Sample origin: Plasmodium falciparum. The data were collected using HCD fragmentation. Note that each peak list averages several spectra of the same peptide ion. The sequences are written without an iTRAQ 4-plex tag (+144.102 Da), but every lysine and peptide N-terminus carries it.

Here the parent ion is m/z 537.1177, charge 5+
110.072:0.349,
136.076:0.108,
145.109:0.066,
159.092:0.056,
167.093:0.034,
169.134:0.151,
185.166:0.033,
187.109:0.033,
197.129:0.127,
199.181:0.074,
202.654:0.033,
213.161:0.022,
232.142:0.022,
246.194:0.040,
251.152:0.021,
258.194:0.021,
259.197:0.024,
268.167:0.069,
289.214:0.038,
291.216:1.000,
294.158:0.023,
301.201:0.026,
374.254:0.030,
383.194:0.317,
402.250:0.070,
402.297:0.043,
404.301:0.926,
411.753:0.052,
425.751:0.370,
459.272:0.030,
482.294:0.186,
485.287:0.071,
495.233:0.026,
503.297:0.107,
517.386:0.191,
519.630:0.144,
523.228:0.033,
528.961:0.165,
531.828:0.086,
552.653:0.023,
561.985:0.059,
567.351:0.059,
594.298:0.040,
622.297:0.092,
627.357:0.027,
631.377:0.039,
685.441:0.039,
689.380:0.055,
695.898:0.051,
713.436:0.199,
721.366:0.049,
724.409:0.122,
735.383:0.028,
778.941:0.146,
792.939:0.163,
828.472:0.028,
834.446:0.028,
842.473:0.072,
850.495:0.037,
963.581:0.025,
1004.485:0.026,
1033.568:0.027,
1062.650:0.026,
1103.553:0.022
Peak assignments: 291.22 y1 +K, 404.30 y2 +I, 202.65 y2++, 517.39 y3 +L, 259.20 y3++, 232.14 b1 +S, 402.25 b3 +GL, 503.30 b4 +T, 713.44 b6 +PL, 850.50 b7 +H, 425.75 b7++, 963.58 b8 +L, 482.29 b8++, 1062.65 b9 +V, 531.83 b9++, 567.35 b10++ +A, 631.38 b11++ +Q, 695.90 b12++ +E, 724.41 b13++ +G, 792.94 b14++ +H, 528.96 b14+++, 842.47 b15++ +V, 561.99 b15+++, 627.36 b17+++ +PV, 1033.57 b19++ +AD, 689.38 b19+++, 485.29 b4-H2O, 374.25 a3, 685.44 a6, 169.13 internal-VP-CO, 185.17 internal-LV-CO, 197.13 internal-VP, 213.16 internal-LV, 251.15 internal-LH, 268.17 internal-PVA, 294.16 internal-GHV, 383.19 internal-PVAD, 110.07 immonium H, 145.11 whole tag
Best hit: SGLTPLHLVAQEGHVPVADVLIK
ID confidence: 99%
Chemical formula: C117[13C]6H205N31[15N]2O33
Calculated mass: 2680.5520 Da
Explained intensity: 82%
Residues the ladder does not order: G2-L3, P5-L6, P16-V17, A18-D19